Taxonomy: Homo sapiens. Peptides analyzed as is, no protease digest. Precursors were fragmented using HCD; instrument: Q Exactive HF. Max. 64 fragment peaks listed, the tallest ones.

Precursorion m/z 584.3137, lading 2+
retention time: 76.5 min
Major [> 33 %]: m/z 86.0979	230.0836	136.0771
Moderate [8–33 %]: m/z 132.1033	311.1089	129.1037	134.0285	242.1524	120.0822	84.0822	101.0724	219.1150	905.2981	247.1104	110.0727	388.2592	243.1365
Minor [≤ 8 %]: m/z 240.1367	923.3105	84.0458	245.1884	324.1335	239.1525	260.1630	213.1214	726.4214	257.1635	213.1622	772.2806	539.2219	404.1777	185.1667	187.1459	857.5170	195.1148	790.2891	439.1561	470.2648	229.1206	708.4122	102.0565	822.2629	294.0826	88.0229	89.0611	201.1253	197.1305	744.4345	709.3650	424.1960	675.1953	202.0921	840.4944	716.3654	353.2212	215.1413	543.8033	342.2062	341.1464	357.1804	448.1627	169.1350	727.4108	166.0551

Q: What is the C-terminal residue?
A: The residue is leucine or isoleucine (L/I).

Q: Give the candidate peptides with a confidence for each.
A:
* YM[Oxidation]LDLQKQL: very high

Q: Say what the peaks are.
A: 86.0979 imm(L/I), 136.0771 imm(Y), 132.1033 y(1), 311.1089 b(2), 242.1524 y(2)-H2O, 84.0822 imm(K-NH3), 101.0724 imm(Q), 247.1104 b(2)-CH4SO, 388.2592 y(3), 243.1365 y(2)-NH3, 84.0458 imm(Q-NH3), 260.1630 y(2), 726.4214 y(6)-H2O, 257.1635 internal QK, 539.2219 b(4), 857.5170 y(7), 470.2648 internal LDLQ, 229.1206 internal LD, 201.1253 internal LD-CO, 744.4345 y(6), 424.1960 b(3), 840.4944 y(7)-NH3, 716.3654 b(6)-CH4SO, 342.2062 internal LDL, 357.1804 internal DLQ, 727.4108 y(6)-NH3

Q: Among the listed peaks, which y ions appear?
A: y1, y2, y3, y6 and y7.

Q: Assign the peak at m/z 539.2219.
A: Peak m/z 539.2219 -> b(4): the first 4 residues (YMLD), charge 1+.

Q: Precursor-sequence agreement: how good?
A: theoretical_mz=584.3075; error=+10.5 ppm.

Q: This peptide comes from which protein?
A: Endophilin-B1 (SH3GLB1, Q9Y371), residues 244 to 252.